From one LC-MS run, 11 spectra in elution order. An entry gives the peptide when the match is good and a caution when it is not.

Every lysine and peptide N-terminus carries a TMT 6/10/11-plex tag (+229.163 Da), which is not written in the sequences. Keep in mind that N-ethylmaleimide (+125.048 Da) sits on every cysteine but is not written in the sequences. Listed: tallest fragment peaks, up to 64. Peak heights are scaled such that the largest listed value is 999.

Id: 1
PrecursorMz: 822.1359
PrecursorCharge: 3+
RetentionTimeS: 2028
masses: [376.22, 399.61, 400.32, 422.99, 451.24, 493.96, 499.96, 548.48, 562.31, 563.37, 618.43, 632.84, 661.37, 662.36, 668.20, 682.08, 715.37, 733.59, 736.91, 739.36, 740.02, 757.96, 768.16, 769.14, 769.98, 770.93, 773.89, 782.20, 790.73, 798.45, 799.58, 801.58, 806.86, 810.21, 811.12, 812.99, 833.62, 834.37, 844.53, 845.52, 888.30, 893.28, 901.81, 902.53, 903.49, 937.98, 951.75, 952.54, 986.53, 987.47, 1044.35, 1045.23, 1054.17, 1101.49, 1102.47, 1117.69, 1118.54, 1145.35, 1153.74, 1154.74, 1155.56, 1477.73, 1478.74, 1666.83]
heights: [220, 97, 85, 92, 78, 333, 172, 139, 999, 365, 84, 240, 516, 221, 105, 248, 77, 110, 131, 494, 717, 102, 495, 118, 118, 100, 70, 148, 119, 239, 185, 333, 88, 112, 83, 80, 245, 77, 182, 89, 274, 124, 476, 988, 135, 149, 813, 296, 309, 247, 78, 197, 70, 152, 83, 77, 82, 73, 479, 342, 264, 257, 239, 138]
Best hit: QKEGPPPAVDGMHVWK with an M+1 precursor
Chance of being right: 99%
Fragment annotation: y1+ (376.22); b3++ (422.99); y6++ (493.96); b5++ (499.96); b6++ (548.48); y2+ (562.31); y2+ 13C (563.37); b8++ (632.84); y3+ (661.37); y3+ 13C (662.36); b9++ (682.08); b2+ (715.37); y11++ (733.59); b10++ (739.36); b11++ (768.16); y12-NH3++ (773.89); y12++ (782.20); y4+ (798.45); y13-H2O++ (801.58); y13++ (810.21); b12++ (833.62); b3+ (844.53); b3+ 13C (845.52); b13++ (901.81); b14++ (951.75); y6+ (986.53); y6+ 13C (987.47); y7+ (1101.49); y7+ 13C (1102.47); b10+ (1477.73); b10+ 13C (1478.74)

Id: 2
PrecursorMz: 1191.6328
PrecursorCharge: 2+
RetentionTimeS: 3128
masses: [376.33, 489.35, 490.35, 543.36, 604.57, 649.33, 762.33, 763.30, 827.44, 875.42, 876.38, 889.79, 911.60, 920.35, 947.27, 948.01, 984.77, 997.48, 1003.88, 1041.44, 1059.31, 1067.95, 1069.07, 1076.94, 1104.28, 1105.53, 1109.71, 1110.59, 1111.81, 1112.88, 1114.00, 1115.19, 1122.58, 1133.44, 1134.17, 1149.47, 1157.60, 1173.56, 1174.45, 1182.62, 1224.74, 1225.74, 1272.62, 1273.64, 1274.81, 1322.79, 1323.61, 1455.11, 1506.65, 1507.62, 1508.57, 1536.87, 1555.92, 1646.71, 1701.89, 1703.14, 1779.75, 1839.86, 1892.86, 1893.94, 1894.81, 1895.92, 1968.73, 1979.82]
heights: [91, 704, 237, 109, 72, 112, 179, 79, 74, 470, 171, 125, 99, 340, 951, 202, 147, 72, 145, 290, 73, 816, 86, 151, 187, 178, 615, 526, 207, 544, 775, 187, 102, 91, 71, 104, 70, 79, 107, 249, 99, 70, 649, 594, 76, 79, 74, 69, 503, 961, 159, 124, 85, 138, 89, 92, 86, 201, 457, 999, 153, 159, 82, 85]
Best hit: MSGGSLIPSPNQQALSPQPSR with an M+1 precursor
Chance of being right: 90%
Fragment annotation: b5+ (649.33); b6+ (762.33); b6+ 13C (763.30); b7+ (875.42); b7+ 13C (876.38); b9-H2O+ (1041.44); b9+ (1059.31); y12+ (1322.79); y12+ 13C (1323.61); y14+ (1506.65); b16-H2O+ (1779.75)

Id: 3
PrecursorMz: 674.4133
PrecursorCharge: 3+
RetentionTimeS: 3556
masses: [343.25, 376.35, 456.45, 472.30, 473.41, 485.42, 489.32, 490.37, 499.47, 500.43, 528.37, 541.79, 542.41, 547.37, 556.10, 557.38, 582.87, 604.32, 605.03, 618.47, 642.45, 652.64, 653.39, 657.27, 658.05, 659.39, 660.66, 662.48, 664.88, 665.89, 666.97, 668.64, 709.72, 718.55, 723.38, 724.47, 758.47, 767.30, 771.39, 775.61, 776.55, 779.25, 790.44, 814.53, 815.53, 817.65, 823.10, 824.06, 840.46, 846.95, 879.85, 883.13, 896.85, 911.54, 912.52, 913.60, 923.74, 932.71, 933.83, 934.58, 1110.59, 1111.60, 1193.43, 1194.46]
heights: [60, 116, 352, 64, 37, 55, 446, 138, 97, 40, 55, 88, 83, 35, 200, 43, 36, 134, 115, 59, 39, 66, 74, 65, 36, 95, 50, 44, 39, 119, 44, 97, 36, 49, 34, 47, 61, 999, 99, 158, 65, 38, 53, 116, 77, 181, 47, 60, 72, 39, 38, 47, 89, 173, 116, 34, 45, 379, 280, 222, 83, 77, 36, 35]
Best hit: IEGRPGASLPPLN(+0.98)LK
Chance of being right: 98%
Fragment annotation: b1+ (343.25); y1+ (376.35); y2+ (489.32); y2+ 13C (490.37); b8++ (499.47); b9++ or y8++ (556.10); y3+ (604.32); b13++ (767.30); y13++ (775.61); y5+ (814.53); y5+ 13C (815.53); y6+ (911.54); y6+ 13C (912.52); b9+ (1110.59)

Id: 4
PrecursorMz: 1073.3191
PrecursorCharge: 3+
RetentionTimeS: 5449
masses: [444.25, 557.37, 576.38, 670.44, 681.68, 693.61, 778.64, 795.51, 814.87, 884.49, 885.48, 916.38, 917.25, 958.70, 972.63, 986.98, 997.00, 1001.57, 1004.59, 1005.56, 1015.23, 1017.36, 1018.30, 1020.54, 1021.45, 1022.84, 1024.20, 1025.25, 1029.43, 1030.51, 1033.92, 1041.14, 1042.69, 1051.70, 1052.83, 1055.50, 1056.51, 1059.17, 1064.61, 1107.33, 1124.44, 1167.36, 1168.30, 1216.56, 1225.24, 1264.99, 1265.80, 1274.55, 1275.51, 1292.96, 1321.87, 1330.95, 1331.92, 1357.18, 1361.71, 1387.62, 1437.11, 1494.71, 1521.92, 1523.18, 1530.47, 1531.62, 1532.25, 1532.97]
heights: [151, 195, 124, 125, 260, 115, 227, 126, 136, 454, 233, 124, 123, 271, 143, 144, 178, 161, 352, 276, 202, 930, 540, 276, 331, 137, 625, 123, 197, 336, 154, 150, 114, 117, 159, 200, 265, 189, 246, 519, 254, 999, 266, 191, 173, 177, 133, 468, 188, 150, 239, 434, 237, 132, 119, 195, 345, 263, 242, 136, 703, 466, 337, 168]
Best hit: DVIIVDSGKIEVEKPFAIAKE with an M+1 precursor
Chance of being right: 99%
Fragment annotation: b2+ (444.25); b3+ (557.37); y3+ (576.38); b4+ (670.44); y8++ (681.68); b9++ (693.61); y15+++ (778.64); y10++ (795.51); b11++ (814.87); b6+ (884.49); b6+ 13C (885.48); y7+ (1004.59); y7+ 13C (1005.56); b20+++ (1024.20); b14++ (1107.33); y15++ (1167.36); b17++ (1264.99); y17++ (1274.55); y18++ (1330.95); b19++ (1357.18); y8+ (1361.71); y19++ (1387.62); y20++ (1437.11)

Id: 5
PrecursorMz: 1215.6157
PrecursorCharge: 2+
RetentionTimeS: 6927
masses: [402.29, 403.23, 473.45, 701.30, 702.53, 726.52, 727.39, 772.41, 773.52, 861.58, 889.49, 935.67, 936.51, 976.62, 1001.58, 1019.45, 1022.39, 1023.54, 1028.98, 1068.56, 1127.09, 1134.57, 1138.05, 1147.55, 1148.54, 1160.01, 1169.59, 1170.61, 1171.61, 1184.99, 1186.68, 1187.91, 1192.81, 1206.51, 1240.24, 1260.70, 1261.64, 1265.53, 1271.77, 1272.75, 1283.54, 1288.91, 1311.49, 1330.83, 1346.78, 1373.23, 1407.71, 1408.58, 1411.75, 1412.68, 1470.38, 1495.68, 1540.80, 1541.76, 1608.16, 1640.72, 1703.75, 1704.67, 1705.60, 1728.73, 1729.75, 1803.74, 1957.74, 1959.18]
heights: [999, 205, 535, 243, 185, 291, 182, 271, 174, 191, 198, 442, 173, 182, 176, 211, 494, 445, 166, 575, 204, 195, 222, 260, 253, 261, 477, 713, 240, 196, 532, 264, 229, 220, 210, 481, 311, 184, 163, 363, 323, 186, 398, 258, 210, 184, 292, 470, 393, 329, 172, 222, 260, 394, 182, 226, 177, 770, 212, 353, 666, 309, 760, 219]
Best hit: GDPQVYEELFSYACPK with an M+1 precursor
Chance of being right: 95%
Fragment annotation: b2+ (402.29); b2+ 13C (403.23); y2+ (473.45); y3+ (701.30); b5+ (726.52); y4+ (772.41); y4+ 13C (773.52); a6+ (861.58); b6+ (889.49); y5+ (935.67); y5+ 13C (936.51); b7-NH3+ (1001.58); y6+ (1022.39); b8+ (1147.55); y7+ (1169.59); b9+ (1260.70); b9+ 13C (1261.64); b10+ (1407.71); y9+ (1411.75); y9+ 13C (1412.68); y10+ (1540.80); b12-NH3+ (1640.72); y11+ (1703.75); b13+ (1728.73)

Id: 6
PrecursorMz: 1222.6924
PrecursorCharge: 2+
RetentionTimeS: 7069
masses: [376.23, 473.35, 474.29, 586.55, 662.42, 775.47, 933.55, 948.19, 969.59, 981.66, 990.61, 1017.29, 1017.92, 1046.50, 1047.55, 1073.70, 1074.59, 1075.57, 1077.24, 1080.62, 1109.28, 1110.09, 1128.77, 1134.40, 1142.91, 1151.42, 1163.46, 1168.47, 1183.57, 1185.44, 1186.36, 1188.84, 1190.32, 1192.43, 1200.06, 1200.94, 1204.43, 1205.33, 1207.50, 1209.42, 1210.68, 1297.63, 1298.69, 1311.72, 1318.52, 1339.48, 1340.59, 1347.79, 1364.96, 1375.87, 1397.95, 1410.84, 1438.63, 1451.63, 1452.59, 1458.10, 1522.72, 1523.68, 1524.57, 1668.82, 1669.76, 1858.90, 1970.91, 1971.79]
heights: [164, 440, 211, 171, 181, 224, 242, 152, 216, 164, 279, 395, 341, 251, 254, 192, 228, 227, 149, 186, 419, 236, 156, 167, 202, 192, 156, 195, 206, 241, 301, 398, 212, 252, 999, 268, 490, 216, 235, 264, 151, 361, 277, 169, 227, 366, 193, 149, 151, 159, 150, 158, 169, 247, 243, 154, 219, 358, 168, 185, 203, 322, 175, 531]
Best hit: LFTAIGYSENAYNLALPK with an M+1 precursor
Chance of being right: 50%
Competing matches: LFTAIGYSEN(+0.98)AYNLALPK (confidence 5%); something else (confidence 45%)
Fragment annotation (top candidate): y1+ (376.23); y2+ (473.35); y3+ (586.55); b4+ (662.42); b5+ (775.47); y7+ (1047.55); y13+ (1668.82); y13+ 13C (1669.76); b16+ (1970.91)

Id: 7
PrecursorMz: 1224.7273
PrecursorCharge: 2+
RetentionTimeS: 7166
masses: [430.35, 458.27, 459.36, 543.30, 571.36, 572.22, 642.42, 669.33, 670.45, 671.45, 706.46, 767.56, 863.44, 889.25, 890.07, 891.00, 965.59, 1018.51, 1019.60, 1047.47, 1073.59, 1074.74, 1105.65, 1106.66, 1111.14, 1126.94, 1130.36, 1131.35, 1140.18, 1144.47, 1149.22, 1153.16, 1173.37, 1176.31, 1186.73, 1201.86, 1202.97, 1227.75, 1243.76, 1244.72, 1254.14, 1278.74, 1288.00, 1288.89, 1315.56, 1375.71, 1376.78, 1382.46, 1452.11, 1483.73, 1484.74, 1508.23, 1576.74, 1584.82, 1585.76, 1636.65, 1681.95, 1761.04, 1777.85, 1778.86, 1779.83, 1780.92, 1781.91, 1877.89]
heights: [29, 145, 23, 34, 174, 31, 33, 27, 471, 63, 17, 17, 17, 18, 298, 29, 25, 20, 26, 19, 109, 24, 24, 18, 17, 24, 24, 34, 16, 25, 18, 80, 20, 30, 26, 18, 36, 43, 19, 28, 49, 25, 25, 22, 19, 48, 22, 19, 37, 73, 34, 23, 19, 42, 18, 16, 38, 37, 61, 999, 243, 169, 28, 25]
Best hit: VELVPPTPAEIPTAIQ(+0.98)SVK
Chance of being right: 90%
Fragment annotation: a2+ (430.35); b2+ (458.27); b2+ 13C (459.36); a3+ (543.30); b3+ (571.36); b3+ 13C (572.22); a4+ (642.42); b4+ (670.45); b4+ 13C (671.45); y15++ (890.07); b7+ (965.59); y8+ (1073.59); y8+ 13C (1074.74); a9+ (1105.65); y9+ (1186.73); b10-H2O+ (1244.72); b11+ (1375.71); b11+ 13C (1376.78); y12+ (1483.73); y12+ 13C (1484.74); y13+ (1584.82); y13+ 13C (1585.76); y14+ (1681.95); y15-H2O+ (1761.04); y15+ (1778.86); y15+ 13C (1779.83); y16+ (1877.89)

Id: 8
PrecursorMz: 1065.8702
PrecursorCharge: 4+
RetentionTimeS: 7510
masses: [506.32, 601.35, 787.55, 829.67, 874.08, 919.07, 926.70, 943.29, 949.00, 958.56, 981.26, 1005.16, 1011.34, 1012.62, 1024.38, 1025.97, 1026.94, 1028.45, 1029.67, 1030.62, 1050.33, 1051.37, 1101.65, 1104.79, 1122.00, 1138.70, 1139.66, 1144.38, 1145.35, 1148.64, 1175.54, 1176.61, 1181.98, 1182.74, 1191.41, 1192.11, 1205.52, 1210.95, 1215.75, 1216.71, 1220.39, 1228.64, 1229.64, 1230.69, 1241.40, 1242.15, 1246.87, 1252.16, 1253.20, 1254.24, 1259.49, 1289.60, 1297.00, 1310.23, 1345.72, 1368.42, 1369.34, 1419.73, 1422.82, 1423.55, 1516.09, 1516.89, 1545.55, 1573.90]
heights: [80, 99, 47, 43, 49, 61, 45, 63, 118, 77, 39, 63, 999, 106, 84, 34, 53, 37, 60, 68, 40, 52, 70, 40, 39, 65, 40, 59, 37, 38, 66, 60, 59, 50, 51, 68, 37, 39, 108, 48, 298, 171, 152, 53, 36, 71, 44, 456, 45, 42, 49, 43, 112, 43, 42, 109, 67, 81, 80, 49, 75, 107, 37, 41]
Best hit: YIPLIQGVDPCLQTENRIPGPLLTAATAKPQK with an M+2 precursor
Chance of being right: 80%
Competing matches: YIPLIQGVDPCLQTEN(+0.98)RIPGPLLTAATAKPQK with an M+1 precursor (confidence 5%); something else (confidence 15%)
Fragment annotation (top candidate): b2+ (506.32); y3+ (601.35); b5+ (829.67); y4+ (958.56); y23+++ (1011.34); y5-NH3+ (1012.62); y5+ (1029.67); b29+++ (1220.39); b9+ (1228.64); b9+ 13C (1229.64); y30+++ (1252.16); y20++ (1297.00); y23++ (1516.09)

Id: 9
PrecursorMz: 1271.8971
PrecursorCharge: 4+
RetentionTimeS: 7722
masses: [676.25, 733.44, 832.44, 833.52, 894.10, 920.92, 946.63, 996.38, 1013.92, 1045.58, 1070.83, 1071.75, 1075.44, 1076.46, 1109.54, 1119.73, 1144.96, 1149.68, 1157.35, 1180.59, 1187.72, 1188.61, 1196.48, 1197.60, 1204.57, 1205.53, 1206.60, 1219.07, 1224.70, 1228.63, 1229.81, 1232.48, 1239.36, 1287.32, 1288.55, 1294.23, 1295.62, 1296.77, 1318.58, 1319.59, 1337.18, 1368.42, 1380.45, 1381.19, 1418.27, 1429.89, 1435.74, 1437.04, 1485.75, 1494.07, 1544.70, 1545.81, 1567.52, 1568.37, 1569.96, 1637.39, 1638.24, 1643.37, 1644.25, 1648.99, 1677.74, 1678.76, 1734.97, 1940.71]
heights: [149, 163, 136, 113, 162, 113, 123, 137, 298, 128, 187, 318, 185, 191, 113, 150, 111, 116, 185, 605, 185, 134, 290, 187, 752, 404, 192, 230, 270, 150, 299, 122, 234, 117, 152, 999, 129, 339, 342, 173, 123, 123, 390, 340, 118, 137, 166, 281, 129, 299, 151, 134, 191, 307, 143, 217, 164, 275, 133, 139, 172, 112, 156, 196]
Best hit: LLNYVNEEPQDANGYFNLGMLAMDDKKDSEAESWMK with an M+2 precursor
Chance of being right: 85%
Competing matches: LLNYVNEEPQDAN(+0.98)GYFNLGMLAMDDKKDSEAESWMK with an M+1 precursor (confidence 10%)
Fragment annotation (top candidate): b4+ (733.44); b5+ (832.44); b6+ (946.63); y20+++ (996.38); y21+++ (1045.58); b7+ (1075.44); y7+ (1109.54); y25+++ (1180.59); y8+ (1196.48); y8+ 13C (1197.60); b8+ (1204.57); b8+ 13C (1205.53); y15++ (1229.81); b28+++ (1296.77); y18++ (1380.45); b10+ (1429.89); y19++ (1437.04); y20++ (1494.07); b11+ (1544.70); b11+ 13C (1545.81); y21++ (1567.52); b35+++ (1569.96); y22++ (1648.99); y23++ (1677.74)

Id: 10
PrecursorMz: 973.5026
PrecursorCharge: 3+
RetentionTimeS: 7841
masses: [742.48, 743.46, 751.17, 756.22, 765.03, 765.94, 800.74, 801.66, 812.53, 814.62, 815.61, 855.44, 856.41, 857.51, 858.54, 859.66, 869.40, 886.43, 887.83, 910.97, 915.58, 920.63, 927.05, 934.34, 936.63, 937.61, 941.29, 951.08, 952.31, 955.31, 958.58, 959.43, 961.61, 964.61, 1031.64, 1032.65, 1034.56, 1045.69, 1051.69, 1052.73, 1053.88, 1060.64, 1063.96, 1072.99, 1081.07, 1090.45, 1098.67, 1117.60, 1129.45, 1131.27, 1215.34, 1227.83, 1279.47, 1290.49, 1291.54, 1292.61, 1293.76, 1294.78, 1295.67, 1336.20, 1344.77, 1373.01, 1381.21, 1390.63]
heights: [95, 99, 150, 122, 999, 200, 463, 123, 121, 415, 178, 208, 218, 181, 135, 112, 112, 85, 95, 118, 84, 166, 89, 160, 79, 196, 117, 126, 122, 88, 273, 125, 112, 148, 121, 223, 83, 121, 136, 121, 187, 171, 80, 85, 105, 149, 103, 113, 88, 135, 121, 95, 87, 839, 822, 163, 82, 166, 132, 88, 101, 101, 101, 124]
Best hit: CNGLLPVWGPHVPESAFATCLAR with an M+1 precursor
Chance of being right: 40%
Competing matches: something else (confidence 60%)
Fragment annotation: b11++ (765.03); y14++ (812.53); b12++ (814.62); b5+ (855.44); b7+ (1051.69); y11+ (1290.49); y11+ 13C (1291.54); b9+ (1294.78); b9+ 13C (1295.67)

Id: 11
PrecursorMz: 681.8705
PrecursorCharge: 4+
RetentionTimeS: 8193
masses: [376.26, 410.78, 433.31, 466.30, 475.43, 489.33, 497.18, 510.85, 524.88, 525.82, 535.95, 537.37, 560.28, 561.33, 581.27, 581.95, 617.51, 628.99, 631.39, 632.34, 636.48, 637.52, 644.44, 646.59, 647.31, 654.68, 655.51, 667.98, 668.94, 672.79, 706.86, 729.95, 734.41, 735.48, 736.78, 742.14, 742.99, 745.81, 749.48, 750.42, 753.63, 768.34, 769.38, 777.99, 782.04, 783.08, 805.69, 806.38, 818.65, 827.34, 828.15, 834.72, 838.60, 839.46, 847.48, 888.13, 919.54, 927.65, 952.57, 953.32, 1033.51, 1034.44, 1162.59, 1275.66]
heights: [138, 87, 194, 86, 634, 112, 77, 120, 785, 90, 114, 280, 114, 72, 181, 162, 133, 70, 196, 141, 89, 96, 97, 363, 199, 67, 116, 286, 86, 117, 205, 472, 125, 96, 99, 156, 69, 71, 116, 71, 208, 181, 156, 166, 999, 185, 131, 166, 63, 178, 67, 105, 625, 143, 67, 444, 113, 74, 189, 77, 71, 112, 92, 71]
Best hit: VHAPWEVLCTYAEIMHIK with an M+1 precursor
Chance of being right: 99%
Fragment annotation: y1+ (376.26); b5++ (410.78); b2+ (466.30); b6++ (475.43); y2+ (489.33); b7++ (524.88); y7++ (535.95); b3+ (537.37); b8++ (581.27); y8++ (617.51); y9++ (667.98); y15+++ (729.95); y16+++ (753.63); y10++ (782.04); b11-H2O++ (818.65); b11++ (827.34); y11++ (838.60); y12++ (888.13); b13++ (927.65); y13++ (952.57)

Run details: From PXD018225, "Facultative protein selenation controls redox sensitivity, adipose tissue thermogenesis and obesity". Source organism: Mus musculus. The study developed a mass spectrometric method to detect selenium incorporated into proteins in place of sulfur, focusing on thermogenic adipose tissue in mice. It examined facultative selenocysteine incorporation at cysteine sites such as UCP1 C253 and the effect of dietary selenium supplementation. Digestion: trypsin. Instrument: LTQ Orbitrap Velos (fragmentation by CID). Fragment m/z values are accurate only to about 0.5.